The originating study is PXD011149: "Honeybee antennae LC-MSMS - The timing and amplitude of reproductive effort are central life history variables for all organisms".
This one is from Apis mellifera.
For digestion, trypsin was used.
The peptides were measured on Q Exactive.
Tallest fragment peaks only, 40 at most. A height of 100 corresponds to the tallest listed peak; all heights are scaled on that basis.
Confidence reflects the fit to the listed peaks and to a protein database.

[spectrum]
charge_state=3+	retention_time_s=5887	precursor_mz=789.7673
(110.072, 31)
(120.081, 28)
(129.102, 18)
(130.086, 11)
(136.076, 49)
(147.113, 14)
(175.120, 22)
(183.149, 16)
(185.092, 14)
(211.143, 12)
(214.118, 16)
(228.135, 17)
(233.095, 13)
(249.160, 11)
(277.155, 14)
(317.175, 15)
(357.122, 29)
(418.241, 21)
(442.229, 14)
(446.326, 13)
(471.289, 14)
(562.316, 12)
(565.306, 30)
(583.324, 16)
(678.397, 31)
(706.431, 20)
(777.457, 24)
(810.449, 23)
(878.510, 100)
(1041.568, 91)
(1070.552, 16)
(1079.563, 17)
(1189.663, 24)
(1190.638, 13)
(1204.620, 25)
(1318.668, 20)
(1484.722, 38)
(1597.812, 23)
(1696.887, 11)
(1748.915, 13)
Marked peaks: 147.113 -> y1 +K | 471.289 -> y4 +PNL | 583.324 -> b5 | 810.449 -> b7 +VQ | 1070.552 -> b9 +PY | 1484.722 -> b12 +HYN | 1597.812 -> b13 +I | 1696.887 -> b14 +V | 129.102 -> y1-H2O | 130.086 -> y1-NH3 | 175.120 -> b3-H2O(2+) | 565.306 -> b5-H2O | 110.072 -> immonium H | 136.076 -> immonium Y
Best candidate: RLPTDVQPYHYNIVLSPNLK [0.90]
Modified residues: none | Monoisotopic mass: 2366.2747 Da | Matched intensity: 34% | Bonds covered: 8 of 19 | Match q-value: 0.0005 | Species: Apis mellifera | Stretches of unproven order: R1-D5, V6-Q7, P8-Y9, H10-N12, L15-S16, P17-L19